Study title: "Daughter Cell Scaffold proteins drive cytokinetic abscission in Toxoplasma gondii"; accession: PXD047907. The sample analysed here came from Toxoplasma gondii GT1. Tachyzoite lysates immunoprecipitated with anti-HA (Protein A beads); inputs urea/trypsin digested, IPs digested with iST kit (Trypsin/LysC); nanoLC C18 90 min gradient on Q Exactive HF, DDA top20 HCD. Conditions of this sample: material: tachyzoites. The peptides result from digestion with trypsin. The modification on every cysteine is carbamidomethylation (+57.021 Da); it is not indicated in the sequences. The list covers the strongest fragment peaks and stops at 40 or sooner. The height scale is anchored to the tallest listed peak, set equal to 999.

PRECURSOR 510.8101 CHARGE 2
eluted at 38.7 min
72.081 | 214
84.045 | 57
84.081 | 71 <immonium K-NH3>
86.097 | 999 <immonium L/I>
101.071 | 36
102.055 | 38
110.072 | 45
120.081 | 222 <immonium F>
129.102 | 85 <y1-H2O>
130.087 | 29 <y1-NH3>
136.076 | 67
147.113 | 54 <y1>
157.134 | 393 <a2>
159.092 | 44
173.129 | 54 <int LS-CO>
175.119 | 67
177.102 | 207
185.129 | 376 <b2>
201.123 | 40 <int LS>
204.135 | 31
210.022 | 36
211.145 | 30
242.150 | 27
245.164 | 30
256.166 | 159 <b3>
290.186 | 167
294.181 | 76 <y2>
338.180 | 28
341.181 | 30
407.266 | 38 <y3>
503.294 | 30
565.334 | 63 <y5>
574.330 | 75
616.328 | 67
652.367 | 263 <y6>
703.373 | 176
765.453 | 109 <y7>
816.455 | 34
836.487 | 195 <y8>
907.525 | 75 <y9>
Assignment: LAALSGTLFK
P(correct): 0.99
Modifications: none | Monoisotopic mass: 1019.6015 Da | Mass error: +4.0 ppm | Share of listed intensity explained: 68% | Bond coverage: 8 of 9 | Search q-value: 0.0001 | Protein: DNA polymerase epsilon subunit B protein (TGGT1_233820, S7V3L5) | Species: Toxoplasma gondii | Precursor neutral mass: 1019.606 Da | Order not fixed by the main ion series: G6-T7